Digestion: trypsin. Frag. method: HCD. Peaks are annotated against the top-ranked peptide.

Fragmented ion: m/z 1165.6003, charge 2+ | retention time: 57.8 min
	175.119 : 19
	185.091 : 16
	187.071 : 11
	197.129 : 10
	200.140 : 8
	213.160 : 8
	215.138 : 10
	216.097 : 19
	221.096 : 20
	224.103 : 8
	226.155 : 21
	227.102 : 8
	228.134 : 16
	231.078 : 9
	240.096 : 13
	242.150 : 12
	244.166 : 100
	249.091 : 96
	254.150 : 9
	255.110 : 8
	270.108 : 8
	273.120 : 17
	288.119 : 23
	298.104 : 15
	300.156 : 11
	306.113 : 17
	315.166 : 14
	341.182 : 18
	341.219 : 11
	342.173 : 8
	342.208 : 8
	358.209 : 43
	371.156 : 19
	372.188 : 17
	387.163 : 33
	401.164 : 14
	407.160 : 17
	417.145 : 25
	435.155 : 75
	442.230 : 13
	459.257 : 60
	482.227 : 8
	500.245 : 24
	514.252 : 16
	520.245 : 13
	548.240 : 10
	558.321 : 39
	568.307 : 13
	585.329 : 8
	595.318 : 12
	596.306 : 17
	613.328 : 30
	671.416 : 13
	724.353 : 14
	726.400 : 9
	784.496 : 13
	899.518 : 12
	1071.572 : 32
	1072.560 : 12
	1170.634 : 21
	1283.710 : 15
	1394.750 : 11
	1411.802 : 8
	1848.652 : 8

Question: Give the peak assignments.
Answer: 244.166 is y2; 249.091 is b2; 435.155 is b4; 459.257 is y4; 358.209 is y3; 558.321 is y5; 1071.572 is y10; 417.145 is b4-18; 288.119 is int(TGE); 1170.634 is y11; 226.155 is y2-18; 221.096 is a2; 371.156 is b4-64; 216.097 is int(TN); 341.182 is y3-17; 407.160 is a4; 306.113 is b3; 372.188 is int(GTNV); 273.120 is int(GTN); 228.134 is int(VQ); 185.091 is b2-64; 1283.710 is y12; 315.166 is int(TNV); 401.164 is int(GDDL); 784.496 is y7; 520.245 is a5; 671.416 is y6; 442.230 is y4-17; 242.150 is int(QI); 899.518 is y8; 1394.750 is y13-17; 187.071 is int(GE); 300.156 is int(GEI); 341.219 is int(VQI); 548.240 is b5; 231.078 is b2-18; 213.160 is int(IV); 200.140 is int(VQ-28); 255.110 is int(GTN-18); 270.108 is int(TGE-18); 1411.802 is y13

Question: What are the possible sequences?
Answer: M[Oxidation]TGEIGTNVQIVGDDLLVTNPK (prob. 0.99)

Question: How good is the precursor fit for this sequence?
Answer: The m/z calculates to 1165.5990, so the error is +1.1 ppm.

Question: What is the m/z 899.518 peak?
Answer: m/z 899.518 is identified as y8, representing the last 8 residues (DLLVTNPK), charge 1+.